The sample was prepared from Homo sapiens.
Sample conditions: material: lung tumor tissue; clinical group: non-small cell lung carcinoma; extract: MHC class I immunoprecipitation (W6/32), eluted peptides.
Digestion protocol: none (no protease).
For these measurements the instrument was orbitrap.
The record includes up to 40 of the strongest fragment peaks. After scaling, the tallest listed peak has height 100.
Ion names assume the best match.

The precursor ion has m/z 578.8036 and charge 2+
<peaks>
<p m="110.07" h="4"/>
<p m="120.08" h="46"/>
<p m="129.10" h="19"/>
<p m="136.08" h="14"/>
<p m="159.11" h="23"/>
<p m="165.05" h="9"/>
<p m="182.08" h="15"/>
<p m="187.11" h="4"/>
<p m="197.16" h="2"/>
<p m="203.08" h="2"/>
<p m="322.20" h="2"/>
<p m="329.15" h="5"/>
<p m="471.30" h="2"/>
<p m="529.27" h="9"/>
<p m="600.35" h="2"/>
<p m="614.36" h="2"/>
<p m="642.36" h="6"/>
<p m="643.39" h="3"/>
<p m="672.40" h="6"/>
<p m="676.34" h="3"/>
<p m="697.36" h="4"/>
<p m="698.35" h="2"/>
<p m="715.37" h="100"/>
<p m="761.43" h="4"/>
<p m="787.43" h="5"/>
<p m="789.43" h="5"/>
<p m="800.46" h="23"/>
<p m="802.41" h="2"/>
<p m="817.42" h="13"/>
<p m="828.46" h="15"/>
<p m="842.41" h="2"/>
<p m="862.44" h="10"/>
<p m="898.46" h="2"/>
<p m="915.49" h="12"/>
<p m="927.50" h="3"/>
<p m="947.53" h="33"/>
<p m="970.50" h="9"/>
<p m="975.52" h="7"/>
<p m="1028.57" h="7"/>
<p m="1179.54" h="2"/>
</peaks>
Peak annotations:
y1 +Y 182.08
y2 +F 329.15
y6 842.41
y7 +K 970.50
b2 +SV 187.11
b4 +KR 471.30
b5 +E 600.35
b6 +D 715.37
b7 +I 828.46
b8 +F 975.52
b6-H2O 697.36
b6-NH3 698.35
a2 159.11
a7 800.46
a8 947.53
internal KRED 529.27
immonium F 120.08
immonium Y 136.08
Assignment: SVKREDIFY
Reliability: confident, 99%
Close rivals: none
Chemical formula: C53H81N13O16 | Error: +0.2 ppm | Share of listed intensity explained: 72% | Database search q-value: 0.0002 | Measured neutral mass: 1155.593 Da | Residues whose order the peaks leave open: S1-V2